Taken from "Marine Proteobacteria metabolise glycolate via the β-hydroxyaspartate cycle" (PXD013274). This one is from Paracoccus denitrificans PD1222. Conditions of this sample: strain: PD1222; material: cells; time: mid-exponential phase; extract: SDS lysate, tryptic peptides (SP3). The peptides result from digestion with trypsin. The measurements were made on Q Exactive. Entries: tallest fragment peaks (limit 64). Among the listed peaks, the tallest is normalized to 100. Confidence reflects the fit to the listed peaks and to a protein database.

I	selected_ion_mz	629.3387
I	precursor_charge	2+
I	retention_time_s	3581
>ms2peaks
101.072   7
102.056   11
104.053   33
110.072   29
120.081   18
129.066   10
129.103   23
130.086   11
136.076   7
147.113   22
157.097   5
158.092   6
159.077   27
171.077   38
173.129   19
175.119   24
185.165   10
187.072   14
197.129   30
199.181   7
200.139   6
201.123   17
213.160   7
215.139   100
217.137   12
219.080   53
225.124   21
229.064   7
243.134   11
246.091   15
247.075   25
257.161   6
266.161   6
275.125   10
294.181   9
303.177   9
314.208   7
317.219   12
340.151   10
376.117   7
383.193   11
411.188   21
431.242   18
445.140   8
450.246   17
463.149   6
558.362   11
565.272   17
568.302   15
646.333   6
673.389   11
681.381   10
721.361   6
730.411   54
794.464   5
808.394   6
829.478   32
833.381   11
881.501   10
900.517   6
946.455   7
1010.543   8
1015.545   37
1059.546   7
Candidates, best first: {"ELDAVGADLARK": "fairly confident"}
Mods: none | Error: -7.6 ppm | Share of listed intensity explained: 36% | Bonds covered: 6 of 11 | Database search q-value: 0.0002 | Protein match: MobA/VirD2-like nuclease domain-containing protein (Pden_3187, A1B6X4) | Residues the ladder does not order: E1-L2, A7-R11
Identified fragments:
a1 102.056
y1-H2O 129.103
y1-NH3 130.086
y1 147.113
a2 215.139
b2-H2O 225.124
b2 243.134
b3-H2O 340.151
b4-H2O 411.188
y6 673.389
y7 730.411
y8 829.478
y9 900.517
y10 1015.545